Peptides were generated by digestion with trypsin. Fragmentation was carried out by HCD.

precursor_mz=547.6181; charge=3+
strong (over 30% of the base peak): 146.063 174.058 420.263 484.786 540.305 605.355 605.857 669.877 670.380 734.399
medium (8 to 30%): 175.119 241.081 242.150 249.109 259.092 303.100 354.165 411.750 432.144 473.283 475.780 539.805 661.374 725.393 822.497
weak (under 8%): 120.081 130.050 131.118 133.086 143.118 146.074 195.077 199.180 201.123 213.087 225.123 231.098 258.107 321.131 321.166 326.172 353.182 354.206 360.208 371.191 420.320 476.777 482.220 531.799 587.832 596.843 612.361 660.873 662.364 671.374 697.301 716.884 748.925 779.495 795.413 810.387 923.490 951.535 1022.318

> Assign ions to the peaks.
y(1) +R 175.119, y(4) +GQL 473.283, y(7)^2 +PLR 420.263, y(8)^2 +E 484.786, y(10)^2 +LQ 605.355, y(11)^2 +E 669.877, y(12)^2 +E 734.399, b(1) +(ac)-M 174.058, b(2) +E 303.100, b(3) +E 432.144, y(5)-NH3 612.361, y(7)-NH3 822.497, y(7)-NH3^2 411.750, y(8)-NH3 951.535, y(8)-H2O^2 475.780, y(9)-H2O^2 539.805, y(9)-NH3^2 540.305, y(10)-NH3^2 596.843, y(11)-H2O^2 660.873, y(12)-H2O^2 725.393, a(1) 146.063, internal EE-CO 231.098, internal EE-H2O 241.081, internal LQ 242.150, internal QE 258.107, internal EE 259.092, internal ELQ-H2O 353.182, internal ELQ 371.191, y(10)^2 isotope 605.857, y(11)-H2O^2 isotope 661.374, y(11)^2 isotope 670.380

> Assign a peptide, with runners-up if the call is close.
(ac)-MEELQEPLRGQLR
Certainty: 99%

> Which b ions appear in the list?
b1, b2 and b3.